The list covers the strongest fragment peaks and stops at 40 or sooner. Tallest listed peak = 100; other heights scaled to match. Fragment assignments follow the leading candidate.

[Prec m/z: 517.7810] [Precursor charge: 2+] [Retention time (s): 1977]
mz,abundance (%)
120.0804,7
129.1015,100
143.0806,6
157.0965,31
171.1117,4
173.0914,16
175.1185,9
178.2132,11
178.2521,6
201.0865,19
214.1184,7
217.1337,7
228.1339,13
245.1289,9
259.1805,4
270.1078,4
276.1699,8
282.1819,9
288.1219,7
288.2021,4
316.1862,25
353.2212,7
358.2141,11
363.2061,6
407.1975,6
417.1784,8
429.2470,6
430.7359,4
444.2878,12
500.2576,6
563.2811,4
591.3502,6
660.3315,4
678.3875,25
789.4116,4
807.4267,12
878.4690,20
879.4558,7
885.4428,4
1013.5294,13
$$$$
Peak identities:
120.0804	imm F
129.1015	a2
157.0965	b2
171.1117	int VA
173.0914	int AE-28
201.0865	int AE
228.1339	b3
270.1078	int AES-18
276.1699	int FK
288.1219	int AES
316.1862	y3
363.2061	int SFK
430.7359	y8-18^2
444.2878	y4
591.3502	y5
678.3875	y6
789.4116	y7-18
807.4267	y7
878.4690	y8
885.4428	b9-18
Possible identities: {"GVAESFKPSL": 0.99}
Chemical formula: C47H75N11O15
Precursor error: +2.9 ppm
Matched intensity: 70%
Bond coverage: 6 of 9
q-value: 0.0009
Observed mass: 1033.547 Da
Residues the ladder does not order: G1-V2, P8-L10

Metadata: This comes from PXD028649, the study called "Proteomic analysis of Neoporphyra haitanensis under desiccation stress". The sample analysed here came from Pyropia haitanensis. Experimental condition: material: thalli; treatment: hydrated (control). Proteins were subjected to digestion with trypsin. These are HCD spectra acquired on Orbitrap Fusion Lumos.